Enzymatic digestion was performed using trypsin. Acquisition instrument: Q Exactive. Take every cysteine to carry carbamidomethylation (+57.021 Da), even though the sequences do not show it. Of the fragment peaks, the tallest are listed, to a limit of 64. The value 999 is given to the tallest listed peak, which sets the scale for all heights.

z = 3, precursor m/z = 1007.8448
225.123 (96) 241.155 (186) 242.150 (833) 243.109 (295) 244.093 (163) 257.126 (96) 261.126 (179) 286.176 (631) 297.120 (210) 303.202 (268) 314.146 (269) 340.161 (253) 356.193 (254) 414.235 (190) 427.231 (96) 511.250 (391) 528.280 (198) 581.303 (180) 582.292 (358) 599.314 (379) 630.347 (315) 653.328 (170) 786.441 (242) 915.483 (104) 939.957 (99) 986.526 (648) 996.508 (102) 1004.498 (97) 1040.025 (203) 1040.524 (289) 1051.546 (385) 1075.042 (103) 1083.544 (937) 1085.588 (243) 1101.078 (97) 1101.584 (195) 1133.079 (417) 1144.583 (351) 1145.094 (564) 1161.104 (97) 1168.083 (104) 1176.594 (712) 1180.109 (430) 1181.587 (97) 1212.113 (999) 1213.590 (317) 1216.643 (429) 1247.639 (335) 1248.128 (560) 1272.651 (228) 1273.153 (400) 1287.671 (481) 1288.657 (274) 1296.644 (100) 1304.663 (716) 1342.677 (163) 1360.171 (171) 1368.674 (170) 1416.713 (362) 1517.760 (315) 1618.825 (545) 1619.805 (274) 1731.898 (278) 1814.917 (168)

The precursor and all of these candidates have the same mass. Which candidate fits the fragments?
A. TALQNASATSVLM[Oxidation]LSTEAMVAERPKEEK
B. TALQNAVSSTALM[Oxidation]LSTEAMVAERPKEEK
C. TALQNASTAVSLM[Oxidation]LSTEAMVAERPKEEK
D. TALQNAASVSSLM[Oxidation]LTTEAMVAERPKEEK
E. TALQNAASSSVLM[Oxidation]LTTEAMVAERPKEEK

Select D (TALQNAASVSSLM[Oxidation]LTTEAMVAERPKEEK).

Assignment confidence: near certain
Interpreted peaks: y5 (630.347) | y6 (786.441) | y7 (915.483) | y8 (986.526) | y9 (1085.588) | y10 (1216.643) | y11 (1287.671) | y12 (1416.713) | y13 (1517.760) | y14 (1618.825) | y15 (1731.898) | y16^2 (939.957) | y17^2 (996.508) | y18^2 (1040.025) | y19^2 (1083.544) | y20^2 (1133.079) | y21^2 (1176.594) | y22^2 (1212.113) | y23^2 (1247.639) | y24^2 (1304.663) | y25^2 (1368.674) | b3 (286.176) | b4 (414.235) | b5 (528.280) | b6 (599.314) | y19-64^2 (1051.546) | y19-17^2 (1075.042) | y20-64^2 (1101.078) | y21-17^2 (1168.083) | y22-64^2 (1180.109) | y24-64^2 (1272.651) | y25-17^2 (1360.171) | b5-17 (511.250) | b6-18 (581.303) | b6-17 (582.292) | b7-17 (653.328) | int(LQ) (242.150) | int(QN) (243.109) | int(NAA) (257.126) | int(LM[Oxidation]) (261.126) | int(QNA) (314.146) | int(LQN) (356.193) | int(ALQN) (427.231) | y18^2+i (1040.524) | y20-64^2+i (1101.584) | y24-64^2+i (1273.153)